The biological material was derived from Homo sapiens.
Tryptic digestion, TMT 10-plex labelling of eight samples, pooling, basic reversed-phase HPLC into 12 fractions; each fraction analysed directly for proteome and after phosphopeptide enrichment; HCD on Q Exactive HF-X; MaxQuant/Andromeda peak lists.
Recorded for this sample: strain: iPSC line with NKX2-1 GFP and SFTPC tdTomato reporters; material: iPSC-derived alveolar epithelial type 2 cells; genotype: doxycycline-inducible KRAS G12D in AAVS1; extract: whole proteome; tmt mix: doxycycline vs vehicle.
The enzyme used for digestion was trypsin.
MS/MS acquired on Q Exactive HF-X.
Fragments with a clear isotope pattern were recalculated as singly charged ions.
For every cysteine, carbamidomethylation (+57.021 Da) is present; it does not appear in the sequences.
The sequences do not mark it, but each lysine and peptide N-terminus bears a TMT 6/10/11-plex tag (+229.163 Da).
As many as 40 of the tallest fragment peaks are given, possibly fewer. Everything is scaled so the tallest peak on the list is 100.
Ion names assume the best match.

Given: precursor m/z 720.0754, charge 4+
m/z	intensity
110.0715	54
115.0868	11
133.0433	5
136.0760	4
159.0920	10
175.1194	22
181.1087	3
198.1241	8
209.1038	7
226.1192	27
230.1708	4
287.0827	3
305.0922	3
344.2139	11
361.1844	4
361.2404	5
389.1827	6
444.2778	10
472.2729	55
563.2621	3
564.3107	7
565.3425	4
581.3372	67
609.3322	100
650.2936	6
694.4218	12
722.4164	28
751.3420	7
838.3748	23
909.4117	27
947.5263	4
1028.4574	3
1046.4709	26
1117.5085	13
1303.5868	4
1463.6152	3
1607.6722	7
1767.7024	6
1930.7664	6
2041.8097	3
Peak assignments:
175.12,y1 +R
361.18,y3 +AD
563.26,y5 +AM
650.29,y6 +S
751.34,y7 +T
838.37,y8 +S
909.41,y9 +A
1046.47,y10 +H
1117.51,y11 +A
1303.59,y12 +W
1463.62,y13 +C
1607.67,y15 +GS
1767.70,y16 +C
1930.77,y17 +Y
344.21,b1 +N
472.27,b2 +Q
609.33,b3 +H
722.42,b4 +I
947.53,b6 +PQ
1028.46,y10-18
2041.81,y18-17
444.28,a2
581.34,a3
694.42,a4
181.11,internal AH-28
198.12,internal PQ-28
209.10,internal AH
226.12,internal PQ
287.08,internal CGS-18
305.09,internal CGS
389.18,internal PQY
110.07,imm(H)
133.04,imm(C(cam))
136.08,imm(Y)
159.09,imm(W)
230.17,whole tag
Hits:
1. NQHIPQYCGSCWAHASTSAMADR | confident, 99%
Modifications: only the fixed ones | Molecular formula: C117[13C]4H182N37[15N]O38S3 | Calculated mass: 2876.2744 Da | Matched intensity: 96% | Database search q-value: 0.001 | Neutral mass: 2876.272 Da | Residues whose order the peaks leave open: P5-Q6, G9-S10, A19-M20, A21-D22